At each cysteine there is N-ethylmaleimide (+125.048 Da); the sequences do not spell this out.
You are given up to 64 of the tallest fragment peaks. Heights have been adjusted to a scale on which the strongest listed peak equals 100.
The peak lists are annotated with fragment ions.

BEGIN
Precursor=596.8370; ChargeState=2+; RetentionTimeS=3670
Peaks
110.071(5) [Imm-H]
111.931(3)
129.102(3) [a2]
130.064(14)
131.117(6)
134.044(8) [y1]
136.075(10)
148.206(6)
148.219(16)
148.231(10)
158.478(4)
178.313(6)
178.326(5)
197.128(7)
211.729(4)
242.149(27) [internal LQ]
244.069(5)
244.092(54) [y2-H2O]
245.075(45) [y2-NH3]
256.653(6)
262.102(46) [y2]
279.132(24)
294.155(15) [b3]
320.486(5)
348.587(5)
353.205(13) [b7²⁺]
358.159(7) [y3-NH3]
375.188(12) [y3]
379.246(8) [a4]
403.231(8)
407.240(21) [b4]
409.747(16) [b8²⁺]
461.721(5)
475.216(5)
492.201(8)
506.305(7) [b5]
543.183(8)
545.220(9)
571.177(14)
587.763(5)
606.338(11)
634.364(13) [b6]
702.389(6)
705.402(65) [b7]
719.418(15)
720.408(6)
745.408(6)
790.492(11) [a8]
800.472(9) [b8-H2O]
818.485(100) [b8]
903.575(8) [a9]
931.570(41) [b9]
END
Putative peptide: VGHIVQALLQD
Confidence: 0.99
Molecular formula: C53H89N15O16; Precursor error: -1.4 ppm

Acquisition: The study's record names Yarrowia lipolytica and Rhodotorula toruloides. The sample: strain: IFO0880; material: cells; method: label-free data-dependent acquisition, Orbitrap Fusion Lumos. The digest was prepared with trypsin. The method of fragmentation was HCD.